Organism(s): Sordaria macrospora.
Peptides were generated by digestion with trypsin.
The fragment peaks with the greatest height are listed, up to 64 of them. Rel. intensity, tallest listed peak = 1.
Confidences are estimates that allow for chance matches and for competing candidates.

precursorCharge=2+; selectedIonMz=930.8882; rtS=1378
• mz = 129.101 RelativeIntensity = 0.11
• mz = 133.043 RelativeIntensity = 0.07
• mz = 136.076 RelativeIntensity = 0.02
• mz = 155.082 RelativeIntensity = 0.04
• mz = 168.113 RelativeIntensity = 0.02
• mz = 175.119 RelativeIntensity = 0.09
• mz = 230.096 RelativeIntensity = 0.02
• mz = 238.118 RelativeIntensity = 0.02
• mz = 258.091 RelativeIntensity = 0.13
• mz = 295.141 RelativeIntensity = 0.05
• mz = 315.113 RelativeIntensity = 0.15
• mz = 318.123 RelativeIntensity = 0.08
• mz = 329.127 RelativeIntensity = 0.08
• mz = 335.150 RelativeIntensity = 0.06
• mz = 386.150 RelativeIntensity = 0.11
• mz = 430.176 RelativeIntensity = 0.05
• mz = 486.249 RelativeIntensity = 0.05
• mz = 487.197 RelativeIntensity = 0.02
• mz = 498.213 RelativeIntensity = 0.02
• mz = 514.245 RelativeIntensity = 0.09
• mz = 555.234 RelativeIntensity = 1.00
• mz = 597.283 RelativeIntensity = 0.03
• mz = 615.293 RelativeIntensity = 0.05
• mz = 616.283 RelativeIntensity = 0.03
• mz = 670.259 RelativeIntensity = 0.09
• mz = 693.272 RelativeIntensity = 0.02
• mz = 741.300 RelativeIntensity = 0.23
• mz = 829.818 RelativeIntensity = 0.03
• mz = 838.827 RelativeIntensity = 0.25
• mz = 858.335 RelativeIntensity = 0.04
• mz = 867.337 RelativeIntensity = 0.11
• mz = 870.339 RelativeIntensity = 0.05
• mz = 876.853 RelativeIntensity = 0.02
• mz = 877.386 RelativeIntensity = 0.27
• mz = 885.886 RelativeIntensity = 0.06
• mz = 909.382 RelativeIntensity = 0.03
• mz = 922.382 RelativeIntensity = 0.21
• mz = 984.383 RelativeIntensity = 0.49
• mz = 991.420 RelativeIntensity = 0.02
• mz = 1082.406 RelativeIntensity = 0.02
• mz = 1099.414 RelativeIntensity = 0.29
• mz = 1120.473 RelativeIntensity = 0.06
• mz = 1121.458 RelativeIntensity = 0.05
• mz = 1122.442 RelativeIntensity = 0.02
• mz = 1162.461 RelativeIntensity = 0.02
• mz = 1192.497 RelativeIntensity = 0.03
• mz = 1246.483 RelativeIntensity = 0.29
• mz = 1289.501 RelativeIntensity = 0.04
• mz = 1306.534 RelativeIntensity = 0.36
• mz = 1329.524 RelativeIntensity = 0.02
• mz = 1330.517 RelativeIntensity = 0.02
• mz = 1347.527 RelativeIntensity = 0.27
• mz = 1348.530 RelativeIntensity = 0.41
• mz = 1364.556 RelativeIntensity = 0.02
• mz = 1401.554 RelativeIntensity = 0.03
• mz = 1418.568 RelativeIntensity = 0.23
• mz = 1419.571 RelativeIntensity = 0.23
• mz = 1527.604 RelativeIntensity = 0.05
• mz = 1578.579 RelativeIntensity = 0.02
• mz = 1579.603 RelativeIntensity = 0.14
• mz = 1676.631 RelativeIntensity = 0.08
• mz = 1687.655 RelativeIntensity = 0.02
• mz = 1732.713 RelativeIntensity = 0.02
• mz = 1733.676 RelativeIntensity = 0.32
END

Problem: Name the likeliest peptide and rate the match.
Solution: KGPC[Carbamidomethyl]ATFDNEADGYC[Carbamidomethyl]R (confident)

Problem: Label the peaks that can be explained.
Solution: y(1) 175.12, y(2) 335.15, y(3) 498.21, y(4) 555.23, y(5) 670.26, y(6) 741.30, y(7) 870.34, y(8) 984.38, y(9) 1099.41, y(10) 1246.48, y(11) 1347.53, y(12) 1418.57, y(13) 1578.58, b(5) 514.25, b(6) 615.29, b(8) 877.39, b(9) 991.42, b(10) 1120.47, b(12) 1306.53, y(2)-NH3 318.12, y(11)-H2O 1329.52, y(11)-NH3 1330.52, y(12)-NH3 1401.55, y(14)-NH3(2+) 829.82, y(15)-NH3(2+) 858.34, b(2)-H2O 168.11, b(6)-H2O 597.28, b(12)-NH3 1289.50, a(5) 486.25, precursor-NH3(2+) 922.38, internal GP 155.08, internal PC[Carbamidomethyl]-CO 230.10, internal PC[Carbamidomethyl] 258.09, internal GPC[Carbamidomethyl] 315.11, internal PC[Carbamidomethyl]A 329.13, internal GPC[Carbamidomethyl]A 386.15, internal PC[Carbamidomethyl]AT 430.18, immonium C(cam) 133.04, immonium Y 136.08, y(11) isotope 1348.53, y(12) isotope 1419.57

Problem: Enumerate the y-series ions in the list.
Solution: y1, y2, y3, y4, y5, y6, y7, y8, y9, y10, y11, y12 and y13.

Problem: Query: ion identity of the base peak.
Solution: The ion at m/z 555.234 is y(4), corresponding to the last 4 residues (GYCR), charge 1+.

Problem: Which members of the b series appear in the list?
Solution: b5, b6, b8, b9, b10 and b12.

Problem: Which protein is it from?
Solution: Polyketide synthase (SMACR_03130, A0A8S9A1B2), residues 609 to 624 (not unique: other genes encoding it, 1).